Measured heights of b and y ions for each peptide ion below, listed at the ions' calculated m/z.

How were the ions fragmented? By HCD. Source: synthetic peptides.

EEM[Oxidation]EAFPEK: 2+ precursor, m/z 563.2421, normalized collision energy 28
[147.113,120] = y1
[259.092,40] = b2
[276.155,70] = y2
[373.208,999] = y3
[406.128,30] = b3
[434.199,160] = y7^2+
[498.721,10] = y8^2+
[520.277,380] = y4
[591.314,240] = y5
[606.208,30] = b5
[720.356,260] = y6
[753.276,20] = b6
[867.392,130] = y7

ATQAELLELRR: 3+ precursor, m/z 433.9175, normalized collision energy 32
[173.092,170] = b2
[175.119,220] = y1
[222.656,110] = y3^2+
[287.177,40] = y4^2+
[301.151,20] = b3
[331.220,10] = y2
[343.719,130] = y5^2+
[400.261,350] = y6^2+
[444.304,60] = y3
[464.782,290] = y7^2+
[500.301,999] = y8^2+
[564.330,749] = y9^2+
[573.347,50] = y4
[614.854,190] = y10^2+
[686.431,40] = y5
[799.515,20] = y6
[928.557,10] = y7

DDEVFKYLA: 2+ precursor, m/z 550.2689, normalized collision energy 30
[203.139,130] = y2
[231.061,849] = b2
[360.104,999] = b3
[366.202,60] = y3
[459.172,280] = b4
[494.297,230] = y4
[606.241,170] = b5
[641.366,659] = y5
[734.336,120] = b6
[740.434,240] = y6
[869.477,100] = y7
[897.399,649] = b7
[1010.483,90] = b8

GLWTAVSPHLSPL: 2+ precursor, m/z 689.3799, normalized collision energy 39
[132.102,34] = y1
[171.113,247] = b2
[229.155,999] = y2
[316.187,146] = y3
[357.192,157] = b3
[458.240,123] = b4
[529.277,56] = b5
[566.330,180] = y5
[604.327,22] = y11^2+
[628.345,22] = b6
[663.382,303] = y6
[715.377,11] = b7
[750.414,112] = y7
[849.483,45] = y8
[920.520,79] = y9
[1021.568,67] = y10

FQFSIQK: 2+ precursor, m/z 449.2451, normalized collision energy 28
[147.113,280] = y1
[275.171,170] = y2
[276.134,360] = b2
[375.711,20] = y6^2+
[388.255,80] = y3
[423.203,30] = b3
[475.287,200] = y4
[622.356,999] = y5
[750.414,170] = y6

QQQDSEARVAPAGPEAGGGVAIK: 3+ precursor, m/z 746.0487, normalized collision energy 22
[449.753,300] = y10^2+
[478.264,200] = y11^2+
[557.268,300] = b10^2+
[562.309,999] = y13^2+
[669.823,100] = b13^2+
[898.499,300] = y10
[955.521,200] = y11
[990.511,200] = y21^2+
[1123.611,500] = y13

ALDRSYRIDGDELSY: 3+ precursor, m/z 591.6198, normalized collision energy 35
[182.081,739] = y1
[185.128,20] = b2
[269.113,360] = y2
[431.730,50] = b7^2+
[456.257,20] = b4
[545.786,330] = b9^2+
[574.296,20] = b10^2+
[631.810,859] = b11^2+
[696.331,999] = b12^2+
[752.873,240] = b13^2+
[796.389,180] = b14^2+

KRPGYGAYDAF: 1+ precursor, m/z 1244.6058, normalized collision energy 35
[285.203,170] = b2
[439.278,20] = b4
[602.341,30] = b5
[659.362,20] = b6
[730.399,30] = b7
[863.357,40] = y8
[893.463,30] = b8
[960.410,330] = y9
[1008.490,999] = b9
[1079.527,50] = b10
[1116.511,40] = y10

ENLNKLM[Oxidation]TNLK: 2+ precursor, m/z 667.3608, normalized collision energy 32
[147.113,527] = y1
[244.093,999] = b2
[260.197,296] = y2
[357.177,274] = b3
[374.240,165] = y3
[432.255,55] = y7^2+
[471.220,66] = b4
[475.287,329] = y4
[489.276,165] = y8^2+
[545.818,241] = y9^2+
[599.315,33] = b5
[602.840,220] = y10^2+
[622.323,373] = y5
[712.399,121] = b6
[735.407,615] = y6
[859.434,55] = b7
[863.502,263] = y7
[977.545,362] = y8
[1074.525,55] = b9
[1090.629,121] = y9
[1187.609,33] = b10